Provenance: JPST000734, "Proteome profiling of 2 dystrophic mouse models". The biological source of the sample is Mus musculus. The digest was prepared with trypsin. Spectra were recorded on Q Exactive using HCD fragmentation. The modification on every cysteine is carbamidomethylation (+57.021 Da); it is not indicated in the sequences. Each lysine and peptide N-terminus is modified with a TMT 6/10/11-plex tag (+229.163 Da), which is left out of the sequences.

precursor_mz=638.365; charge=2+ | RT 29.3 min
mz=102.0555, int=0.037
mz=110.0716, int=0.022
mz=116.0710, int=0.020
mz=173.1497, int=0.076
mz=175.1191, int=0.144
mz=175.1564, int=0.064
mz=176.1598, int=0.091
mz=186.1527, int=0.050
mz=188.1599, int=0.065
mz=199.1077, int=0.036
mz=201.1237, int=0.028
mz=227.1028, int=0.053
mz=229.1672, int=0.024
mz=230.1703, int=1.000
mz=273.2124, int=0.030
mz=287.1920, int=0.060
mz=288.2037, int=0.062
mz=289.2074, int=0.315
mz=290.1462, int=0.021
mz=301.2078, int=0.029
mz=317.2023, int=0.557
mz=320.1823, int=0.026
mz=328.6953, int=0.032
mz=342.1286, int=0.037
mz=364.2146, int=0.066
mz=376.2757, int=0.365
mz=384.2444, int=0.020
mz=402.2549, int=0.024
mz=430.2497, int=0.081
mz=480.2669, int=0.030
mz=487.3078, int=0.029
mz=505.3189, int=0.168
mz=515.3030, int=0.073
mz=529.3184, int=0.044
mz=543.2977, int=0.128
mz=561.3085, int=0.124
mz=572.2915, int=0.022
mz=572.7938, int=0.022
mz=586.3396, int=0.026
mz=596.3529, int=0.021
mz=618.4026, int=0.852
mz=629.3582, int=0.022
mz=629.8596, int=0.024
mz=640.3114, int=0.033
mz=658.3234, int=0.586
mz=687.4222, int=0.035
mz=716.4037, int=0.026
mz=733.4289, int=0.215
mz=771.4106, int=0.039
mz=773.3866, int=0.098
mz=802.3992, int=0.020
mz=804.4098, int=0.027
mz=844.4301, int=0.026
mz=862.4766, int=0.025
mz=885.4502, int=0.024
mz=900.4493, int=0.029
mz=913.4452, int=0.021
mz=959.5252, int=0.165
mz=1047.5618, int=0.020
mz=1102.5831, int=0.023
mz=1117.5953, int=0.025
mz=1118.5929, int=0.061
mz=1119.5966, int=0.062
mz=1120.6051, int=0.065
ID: SPEDLEK (confidence 99%)
Modified residues: only the fixed ones
Formula: C50[13C]8H96N10[15N]2O19
Calculated monoisotopic mass: 1274.7124 Da
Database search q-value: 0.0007
Observed mass: 1274.715 Da
Fragment ions: 230.1703 tag ion, 618.4026 y3, 658.3234 b4, 317.2023 b1, 376.2757 y1, 289.2074 a1, 733.4289 y4, 505.3189 y2, 959.5252 y6, 543.2977 b3, 515.3030 a3, 227.1028 PE internal, 771.4106 b5, 102.0555 E immonium, 342.1286 PED internal, 199.1077 PE-CO internal, 640.3114 b4-H2O, 480.2669 y6++, 900.4493 b6, 487.3078 y2-H2O, 716.4037 y4-NH3, 862.4766 y5, 629.8596 p-H2O++ M+1, 629.3582 p-H2O++